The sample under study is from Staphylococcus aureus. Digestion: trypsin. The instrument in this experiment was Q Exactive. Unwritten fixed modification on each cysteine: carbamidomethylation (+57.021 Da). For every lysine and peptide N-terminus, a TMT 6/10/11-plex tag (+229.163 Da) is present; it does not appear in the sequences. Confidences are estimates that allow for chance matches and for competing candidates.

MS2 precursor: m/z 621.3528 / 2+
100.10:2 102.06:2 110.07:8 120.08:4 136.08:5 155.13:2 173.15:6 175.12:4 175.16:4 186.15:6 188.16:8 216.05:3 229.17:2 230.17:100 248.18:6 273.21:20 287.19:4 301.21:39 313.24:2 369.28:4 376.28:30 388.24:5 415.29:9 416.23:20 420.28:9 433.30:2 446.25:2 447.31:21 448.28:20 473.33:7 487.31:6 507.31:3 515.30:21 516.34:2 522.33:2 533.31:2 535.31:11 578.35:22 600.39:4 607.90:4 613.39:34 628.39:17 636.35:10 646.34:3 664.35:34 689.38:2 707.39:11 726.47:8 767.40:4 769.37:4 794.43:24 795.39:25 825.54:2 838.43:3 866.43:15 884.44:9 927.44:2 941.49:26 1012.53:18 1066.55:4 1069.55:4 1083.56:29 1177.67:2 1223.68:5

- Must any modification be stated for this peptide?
  None.

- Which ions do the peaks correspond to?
  y_1 +K = 376.28, y_2 +A = 447.31, y_3 +M = 578.35, y_4 +E = 707.39, y_5 +S = 794.43, y_6 +F = 941.49, b_1 +A = 301.21, b_2 +F = 448.28, b_3 +S = 535.31, b_4 +E = 664.35, b_5 +M = 795.39, b_6 +A = 866.43, y_4-H2O = 689.38, b_4-H2O = 646.34, a_1 = 273.21, a_2 = 420.28, a_3 = 507.31, a_4 = 636.35, a_5 = 767.40, a_6 = 838.43, E immonium = 102.06, F immonium = 120.08, whole tag = 230.17

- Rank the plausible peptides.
  AFSEMAK
P(correct): 99%

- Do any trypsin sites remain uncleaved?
  None were missed.

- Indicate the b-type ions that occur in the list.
  b1, b2, b3, b4, b5 and b6.